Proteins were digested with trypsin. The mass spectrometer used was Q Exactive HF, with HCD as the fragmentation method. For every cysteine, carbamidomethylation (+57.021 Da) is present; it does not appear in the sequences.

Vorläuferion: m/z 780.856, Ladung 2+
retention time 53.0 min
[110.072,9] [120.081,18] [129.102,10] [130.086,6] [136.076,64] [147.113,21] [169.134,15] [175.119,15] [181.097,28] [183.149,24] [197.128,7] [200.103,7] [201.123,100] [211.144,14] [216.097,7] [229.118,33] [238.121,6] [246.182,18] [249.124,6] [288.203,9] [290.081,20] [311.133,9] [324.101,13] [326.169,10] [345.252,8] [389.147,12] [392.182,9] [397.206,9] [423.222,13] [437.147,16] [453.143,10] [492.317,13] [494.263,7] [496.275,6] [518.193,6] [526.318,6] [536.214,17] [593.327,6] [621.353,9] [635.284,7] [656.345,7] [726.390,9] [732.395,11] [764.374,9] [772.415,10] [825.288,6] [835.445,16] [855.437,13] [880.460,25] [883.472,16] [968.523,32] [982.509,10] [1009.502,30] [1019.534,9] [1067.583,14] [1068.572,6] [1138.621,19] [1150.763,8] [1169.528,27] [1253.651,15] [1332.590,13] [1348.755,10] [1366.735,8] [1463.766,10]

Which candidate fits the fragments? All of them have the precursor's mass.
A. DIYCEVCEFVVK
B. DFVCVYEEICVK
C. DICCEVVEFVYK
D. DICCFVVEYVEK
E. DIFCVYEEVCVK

Pick A, DIYCEVCEFVVK.

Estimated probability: 99%
Marked peaks:
mz,ion
147.113,y(1)
246.182,y(2)
345.252,y(3)
492.317,y(4)
621.353,y(5)
880.460,y(7)
1009.502,y(8)
1169.528,y(9)
1332.590,y(10)
229.118,b(2)
392.182,b(3)
129.102,y(1)-H2O
130.086,y(1)-NH3
201.123,a(2)
290.081,int. CE
324.101,int. YC
389.147,int. CEV
437.147,int. CEF
453.143,int. YCE
518.193,int. EVCE
536.214,int. VCEF
120.081,imm F
136.076,imm Y